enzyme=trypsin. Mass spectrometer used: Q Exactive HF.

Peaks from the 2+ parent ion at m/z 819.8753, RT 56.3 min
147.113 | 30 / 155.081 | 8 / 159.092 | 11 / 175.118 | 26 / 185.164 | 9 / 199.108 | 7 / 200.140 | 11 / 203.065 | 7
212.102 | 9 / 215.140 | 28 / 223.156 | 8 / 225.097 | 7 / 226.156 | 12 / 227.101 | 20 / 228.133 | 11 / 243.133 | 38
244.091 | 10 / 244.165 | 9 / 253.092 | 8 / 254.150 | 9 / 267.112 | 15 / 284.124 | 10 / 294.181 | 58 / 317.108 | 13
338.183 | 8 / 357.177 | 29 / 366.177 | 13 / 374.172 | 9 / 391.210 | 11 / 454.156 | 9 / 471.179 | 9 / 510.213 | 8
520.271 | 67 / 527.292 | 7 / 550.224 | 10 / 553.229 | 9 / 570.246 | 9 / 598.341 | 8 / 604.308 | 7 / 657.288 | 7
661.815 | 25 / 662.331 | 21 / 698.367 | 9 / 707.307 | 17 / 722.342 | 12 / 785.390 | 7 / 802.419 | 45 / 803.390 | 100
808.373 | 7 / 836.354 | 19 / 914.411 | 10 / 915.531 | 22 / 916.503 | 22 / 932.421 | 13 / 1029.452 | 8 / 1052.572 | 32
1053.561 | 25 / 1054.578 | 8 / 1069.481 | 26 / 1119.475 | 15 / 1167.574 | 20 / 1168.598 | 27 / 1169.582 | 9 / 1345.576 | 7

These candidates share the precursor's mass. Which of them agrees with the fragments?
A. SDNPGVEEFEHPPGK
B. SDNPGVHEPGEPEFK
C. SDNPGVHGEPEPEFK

B

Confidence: near certain, 99%
Explained peaks: 147.113 y1, 155.081 internal-PG, 199.108 internal-EP-CO, 203.065 b2, 212.102 internal-NP, 227.101 internal-EP, 254.150 internal-PGV, 284.124 internal-EPG, 294.181 y2, 317.108 b3, 366.177 internal-VHE, 374.172 internal-PEF, 391.210 internal-PGVH, 454.156 b5-NH3, 471.179 b5, 520.271 y4, 553.229 b6-NH3, 570.246 b6, 657.288 internal-PGEPEF, 661.815 y12(2+), 707.307 b7, 785.390 y7-H2O, 803.390 y7, 836.354 b8, 914.411 y8-H2O, 932.421 y8, 1069.481 y9, 1119.475 b11, 1345.576 b13